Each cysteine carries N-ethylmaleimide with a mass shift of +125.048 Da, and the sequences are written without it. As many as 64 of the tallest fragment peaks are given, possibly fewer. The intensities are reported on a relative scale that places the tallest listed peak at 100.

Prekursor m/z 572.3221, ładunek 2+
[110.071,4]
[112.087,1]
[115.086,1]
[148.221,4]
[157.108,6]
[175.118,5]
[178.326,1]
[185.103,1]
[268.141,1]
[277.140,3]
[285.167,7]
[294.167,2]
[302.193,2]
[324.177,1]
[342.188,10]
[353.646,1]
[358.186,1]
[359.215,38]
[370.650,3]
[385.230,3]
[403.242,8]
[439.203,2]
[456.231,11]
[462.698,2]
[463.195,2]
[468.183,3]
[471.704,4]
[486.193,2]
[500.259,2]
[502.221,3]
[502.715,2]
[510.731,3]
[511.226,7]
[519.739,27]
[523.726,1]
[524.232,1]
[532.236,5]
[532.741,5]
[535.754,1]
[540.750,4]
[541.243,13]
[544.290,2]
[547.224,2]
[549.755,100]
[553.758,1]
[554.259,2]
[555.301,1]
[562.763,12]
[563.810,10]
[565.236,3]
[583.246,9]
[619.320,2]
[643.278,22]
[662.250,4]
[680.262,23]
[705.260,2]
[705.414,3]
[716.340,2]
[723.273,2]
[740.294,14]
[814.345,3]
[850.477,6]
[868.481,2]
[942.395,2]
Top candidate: HRAQLVYTR
Match confidence: strong, 90%
Alternatives: none found
Mods: none
Molecular formula: C50H82N18O13
Monoisotopic mass: 1142.6309 Da
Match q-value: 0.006
Precursor neutral mass: 1142.630 Da
Order taken from the database: H1-R2, A3-V6
Identified fragments: 563.810 is parent-NH3(2+), 157.108 is y1-H2O, 850.477 is y7, 175.118 is y1, 110.071 is immonium H, 277.140 is b2-NH3, 705.414 is b6, 294.167 is b2, 868.481 is b7, 112.087 is immonium R-NH3

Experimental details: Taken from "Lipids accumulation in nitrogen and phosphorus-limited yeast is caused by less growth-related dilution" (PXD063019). Species listed for the study: Yarrowia lipolytica and Rhodotorula toruloides. Conditions of this sample: strain: IFO0880; material: cells; method: label-free data-dependent acquisition, Orbitrap Fusion Lumos. Digestion protease: trypsin. Fragmentation = HCD.